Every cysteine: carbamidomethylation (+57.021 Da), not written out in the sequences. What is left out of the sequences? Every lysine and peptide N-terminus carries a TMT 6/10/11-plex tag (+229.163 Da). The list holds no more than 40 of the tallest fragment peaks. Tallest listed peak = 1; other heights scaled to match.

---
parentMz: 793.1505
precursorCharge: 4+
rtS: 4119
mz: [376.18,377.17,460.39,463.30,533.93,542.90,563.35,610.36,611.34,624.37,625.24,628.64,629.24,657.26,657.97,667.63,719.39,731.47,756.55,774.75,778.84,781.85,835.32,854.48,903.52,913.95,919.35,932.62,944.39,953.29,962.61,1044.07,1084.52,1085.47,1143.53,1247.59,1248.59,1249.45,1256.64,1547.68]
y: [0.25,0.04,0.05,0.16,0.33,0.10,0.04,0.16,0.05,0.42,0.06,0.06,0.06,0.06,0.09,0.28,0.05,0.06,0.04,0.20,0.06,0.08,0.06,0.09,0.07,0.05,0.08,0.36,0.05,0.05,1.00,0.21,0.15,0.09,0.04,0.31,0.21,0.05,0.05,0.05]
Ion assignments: 376.18 = y1, 463.30 = y2, 610.36 = y3, 719.39 = b5, 1084.52 = b8, 542.90 = b8^2+, 1247.59 = b9, 624.37 = b9^2+, 919.35 = b7-18, 377.17 = y1 M+1, 611.34 = y3 M+1, 1085.47 = b8 M+1, 1248.59 = b9 M+1
Assignment: SDESAMSFYPPSLNDASFTLIGFSK
Confidence in the match: fairly confident
Mods: only the fixed ones | Molecular formula: C138[13C]8H219N29[15N]2O45S | Theoretical neutral mass: 3168.5731 Da | Error: -0.1 ppm | Explained intensity: 37% | Backbone bonds with an ion: 6 of 24 | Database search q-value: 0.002 | Protein: Mitochondrial protein C2orf69 (C2orf69, Q8N8R5) | Residues: 241-265 | Taxon: Homo sapiens | Neutral mass: 3168.573 Da | Order not fixed by the main ion series: S1-A5, M6-F8, P10-G22

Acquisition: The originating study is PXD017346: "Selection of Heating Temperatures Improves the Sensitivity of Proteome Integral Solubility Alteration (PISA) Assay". The sample analysed here came from Homo sapiens. Conditions of this sample: material: cell line lysate. Peptides were produced with trypsin as the protease. The instrument was Orbitrap Fusion, and the fragmentation method was CID. Fragment m/z values are accurate only to about 0.5.